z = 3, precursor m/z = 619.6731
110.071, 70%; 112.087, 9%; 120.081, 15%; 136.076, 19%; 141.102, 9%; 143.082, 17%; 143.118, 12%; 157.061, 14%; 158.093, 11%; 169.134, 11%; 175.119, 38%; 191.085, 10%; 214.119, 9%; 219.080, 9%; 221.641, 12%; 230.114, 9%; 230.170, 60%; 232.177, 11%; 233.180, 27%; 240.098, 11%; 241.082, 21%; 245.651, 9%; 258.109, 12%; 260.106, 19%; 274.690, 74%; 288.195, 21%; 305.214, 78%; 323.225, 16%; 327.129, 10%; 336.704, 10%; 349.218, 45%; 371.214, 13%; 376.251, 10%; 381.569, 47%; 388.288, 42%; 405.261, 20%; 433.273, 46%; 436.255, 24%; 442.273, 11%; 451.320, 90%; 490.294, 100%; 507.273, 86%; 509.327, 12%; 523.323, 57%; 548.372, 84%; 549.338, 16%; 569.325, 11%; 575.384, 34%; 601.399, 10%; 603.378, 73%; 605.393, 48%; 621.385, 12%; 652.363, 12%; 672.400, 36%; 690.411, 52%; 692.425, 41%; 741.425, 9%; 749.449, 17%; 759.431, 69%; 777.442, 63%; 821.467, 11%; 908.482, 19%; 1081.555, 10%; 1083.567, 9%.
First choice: (tmtpro)-QGISSMQESGPK(tmtpro)
P(correct): 99%
Chemical formula: C66[13C]14H135N17[15N]4O26S
Calculated monoisotopic mass: 1855.9959 Da
Error: +0.8 ppm
Matched intensity: 53%
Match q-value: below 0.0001
Protein: Transcription initiation factor IIE subunit beta (GTF2E2, P29084)
Protein positions: 240-251
Protein's organism: Homo sapiens
Neutral mass: 1855.997 Da
Residues the ladder does not order: none
What each peak is: 490.294 b2, 451.320 y1, 548.372 y2, 305.214 intact tag, 274.690 y2 2+, 603.378 b3, 759.431 b5-H2O, 777.442 b5, 690.411 b4, 605.393 y3, 433.273 b1, 692.425 y4, 672.400 b4-H2O, 575.384 a3, 908.482 b6, 260.106 internal MQ, 749.449 a5, 258.109 internal QE, 821.467 y5, 240.098 internal QE-H2O, 191.085 internal SM-CO, 230.114 internal QE-CO, 219.080 internal SM

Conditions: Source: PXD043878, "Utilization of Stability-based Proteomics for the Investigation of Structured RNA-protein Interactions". The sample under study is from Homo sapiens. Recorded for this sample: strain: LNCaP; material: nuclear lysate. Digestion protease: trypsin. Instrument used: Orbitrap Exploris 480. Fragmentation used: HCD.